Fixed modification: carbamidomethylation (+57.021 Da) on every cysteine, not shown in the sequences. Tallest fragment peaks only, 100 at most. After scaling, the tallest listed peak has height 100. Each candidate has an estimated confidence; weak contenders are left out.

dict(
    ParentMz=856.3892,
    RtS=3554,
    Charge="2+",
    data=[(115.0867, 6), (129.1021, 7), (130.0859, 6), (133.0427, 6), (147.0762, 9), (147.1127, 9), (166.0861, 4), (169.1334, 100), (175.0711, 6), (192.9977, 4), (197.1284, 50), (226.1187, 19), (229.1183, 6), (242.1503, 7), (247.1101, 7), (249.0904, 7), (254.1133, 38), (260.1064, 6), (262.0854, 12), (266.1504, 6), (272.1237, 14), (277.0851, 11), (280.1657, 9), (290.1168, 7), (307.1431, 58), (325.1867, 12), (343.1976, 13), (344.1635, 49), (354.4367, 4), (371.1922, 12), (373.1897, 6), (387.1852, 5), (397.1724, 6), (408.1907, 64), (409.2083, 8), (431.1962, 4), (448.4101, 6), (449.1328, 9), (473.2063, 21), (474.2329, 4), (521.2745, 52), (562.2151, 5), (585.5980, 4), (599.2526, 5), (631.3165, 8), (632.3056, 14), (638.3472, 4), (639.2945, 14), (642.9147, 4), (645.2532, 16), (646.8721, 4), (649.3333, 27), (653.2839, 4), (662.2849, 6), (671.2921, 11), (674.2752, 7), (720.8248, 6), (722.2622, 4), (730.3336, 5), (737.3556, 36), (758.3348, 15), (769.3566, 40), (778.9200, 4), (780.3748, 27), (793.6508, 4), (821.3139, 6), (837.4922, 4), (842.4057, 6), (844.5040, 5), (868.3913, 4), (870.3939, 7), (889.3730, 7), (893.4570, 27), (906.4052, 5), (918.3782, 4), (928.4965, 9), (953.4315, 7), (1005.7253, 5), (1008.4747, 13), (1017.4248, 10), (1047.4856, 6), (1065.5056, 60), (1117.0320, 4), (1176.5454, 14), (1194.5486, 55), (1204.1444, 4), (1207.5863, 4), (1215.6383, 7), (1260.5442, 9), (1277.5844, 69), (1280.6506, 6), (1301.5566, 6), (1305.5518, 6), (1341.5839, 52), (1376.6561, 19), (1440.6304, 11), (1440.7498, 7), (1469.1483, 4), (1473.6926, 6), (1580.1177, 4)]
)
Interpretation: SSPVM[Oxidation]EGDLMQLTCK
P(correct): 0.99
Mods: oxidation on M5
Formula: C69H118N18O26S3
Monoisotopic mass: 1710.7627 Da
Precursor error: +0.7 ppm
Backbone bonds with an ion: 13 of 14
Protein's organism: Homo sapiens
Residues the ladder does not order: none
Peak identities: 129.1021: y1-18 | 130.0859: y1-17 | 133.0427: immonium C(cam) | 147.0762: a2 | 147.1127: y1 | 169.1334: int. PV-28 | 175.0711: b2 | 197.1284: int. PV | 229.1183: int. DL | 242.1503: int. QL | 247.1101: int. VM[Oxidation] | 249.0904: int. M[Oxidation]E-28 | 254.1133: b3-18 | 260.1064: int. MQ | 262.0854: int. TC | 272.1237: b3 | 277.0851: int. M[Oxidation]E | 290.1168: y2-17 | 307.1431: y2 | 343.1976: a4 | 344.1635: int. PVM[Oxidation] | 371.1922: b4 | 373.1897: int. LMQ | 408.1907: y3 | 431.1962: int. SPVM[Oxidation] | 449.1328: int. M[Oxidation]EGD | 473.2063: int. PVM[Oxidation]E | 521.2745: y4 | 631.3165: y5-18 | 632.3056: y5-17 | 639.2945: y11-64^2+ | 645.2532: int. PVM[Oxidation]EGD | 649.3333: y5 | 662.2849: y11-18^2+ | 671.2921: y11^2+ | 720.8248: y12^2+ | 737.3556: y13-64^2+ | 769.3566: y13^2+ | 780.3748: y6 | 893.4570: y7 | 1008.4747: y8 | 1047.4856: y9-18 | 1065.5056: y9 | 1176.5454: y10-18 | 1194.5486: y10 | 1277.5844: y11-64 | 1341.5839: y11 | 1376.6561: y12-64

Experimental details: Taxonomy: Homo sapiens. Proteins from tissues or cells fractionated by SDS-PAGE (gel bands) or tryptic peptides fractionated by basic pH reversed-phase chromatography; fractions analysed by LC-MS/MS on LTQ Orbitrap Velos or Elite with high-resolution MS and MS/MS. Fragmented using HCD.